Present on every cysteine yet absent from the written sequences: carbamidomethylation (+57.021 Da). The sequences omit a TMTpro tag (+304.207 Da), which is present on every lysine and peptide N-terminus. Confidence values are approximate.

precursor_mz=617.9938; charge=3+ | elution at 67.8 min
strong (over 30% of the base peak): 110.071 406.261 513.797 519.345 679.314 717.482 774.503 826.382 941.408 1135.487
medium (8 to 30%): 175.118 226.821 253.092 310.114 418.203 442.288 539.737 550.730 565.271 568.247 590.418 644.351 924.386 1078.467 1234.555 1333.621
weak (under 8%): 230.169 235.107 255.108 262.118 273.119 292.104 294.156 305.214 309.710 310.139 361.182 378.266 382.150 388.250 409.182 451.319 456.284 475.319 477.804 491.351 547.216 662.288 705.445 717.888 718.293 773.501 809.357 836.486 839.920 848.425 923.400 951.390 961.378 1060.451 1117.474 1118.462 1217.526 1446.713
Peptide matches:
1) TLVVGHDFNFGADR [0.99]
Modified residues: only the fixed ones
Formula: C77[13C]7H127N21[15N]2O24
Calculated mass: 1850.9600 Da
Precursor mass error: -0.2 ppm
Backbone bonds with an ion: 12 of 13
Observed mass: 1850.960 Da
Fragment annotation: 110.07 is imm H; 175.12 is y1; 253.09 is int(HD); 262.12 is int(FN); 273.12 is y2-NH3; 294.16 is int(VGH); 305.21 is tag ion; 310.11 is int(GHD); 361.18 is y3; 378.27 is a1; 406.26 is b1; 409.18 is int(VGHD); 418.20 is y4; 456.28 is b6(2+); 491.35 is a2; 513.80 is b7(2+); 519.35 is b2; 539.74 is y9(2+); 565.27 is y5; 568.25 is y10(2+); 590.42 is a3; 644.35 is b9(2+); 662.29 is y6-NH3; 679.31 is y6; 717.48 is b4; 717.89 is b10(2+); 774.50 is b5; 809.36 is y7-NH3; 826.38 is y7; 923.40 is y8-H2O; 924.39 is y8-NH3; 941.41 is y8; 1060.45 is y9-H2O; 1078.47 is y9; 1117.47 is y10-H2O; 1118.46 is y10-NH3; 1135.49 is y10; 1217.53 is y11-NH3; 1234.56 is y11; 1333.62 is y12; 1446.71 is y13

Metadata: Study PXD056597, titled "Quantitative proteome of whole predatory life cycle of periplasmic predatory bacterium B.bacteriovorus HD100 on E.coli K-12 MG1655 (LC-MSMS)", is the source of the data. Sample source (organism): Bdellovibrio bacteriovorus HD100. Cleaved with trypsin. Note that the instrument was Orbitrap Fusion Lumos.